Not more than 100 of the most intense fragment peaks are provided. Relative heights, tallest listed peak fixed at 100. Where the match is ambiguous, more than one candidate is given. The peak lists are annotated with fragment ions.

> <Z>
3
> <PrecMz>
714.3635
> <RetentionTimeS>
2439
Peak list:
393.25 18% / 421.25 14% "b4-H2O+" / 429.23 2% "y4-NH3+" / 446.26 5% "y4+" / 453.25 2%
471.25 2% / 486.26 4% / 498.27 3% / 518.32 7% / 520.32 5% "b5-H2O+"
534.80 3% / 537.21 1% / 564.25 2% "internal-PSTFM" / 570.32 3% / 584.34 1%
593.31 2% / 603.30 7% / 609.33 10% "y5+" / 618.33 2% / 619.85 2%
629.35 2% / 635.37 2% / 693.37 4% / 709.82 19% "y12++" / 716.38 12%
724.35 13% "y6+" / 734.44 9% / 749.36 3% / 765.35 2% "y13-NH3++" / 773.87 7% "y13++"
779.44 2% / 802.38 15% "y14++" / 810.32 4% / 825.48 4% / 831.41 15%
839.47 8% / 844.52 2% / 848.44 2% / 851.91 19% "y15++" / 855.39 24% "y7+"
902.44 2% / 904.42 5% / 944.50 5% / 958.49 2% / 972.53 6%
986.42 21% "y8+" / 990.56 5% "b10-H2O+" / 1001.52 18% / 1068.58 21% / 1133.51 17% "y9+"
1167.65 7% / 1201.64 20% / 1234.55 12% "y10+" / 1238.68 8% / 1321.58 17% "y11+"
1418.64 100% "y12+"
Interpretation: EPLVVGKPSTFMMDYLADK, very strong
Chemical formula: C97H153N21O29S2
Bond coverage: 12 of 18
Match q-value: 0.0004
Order taken from the database: E1-V4, L16-K19

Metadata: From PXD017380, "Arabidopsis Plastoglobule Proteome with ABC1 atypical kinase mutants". Derived from Arabidopsis thaliana. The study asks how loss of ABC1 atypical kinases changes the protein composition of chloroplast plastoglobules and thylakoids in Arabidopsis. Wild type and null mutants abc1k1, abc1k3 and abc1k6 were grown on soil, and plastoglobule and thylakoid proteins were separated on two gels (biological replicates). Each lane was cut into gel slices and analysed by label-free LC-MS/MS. Conditions of this sample: strain: Col-0; time: 2.5 weeks growth; medium: soil, 16 hour photoperiod. The proteins were cleaved with trypsin. Instrument used: Q Exactive.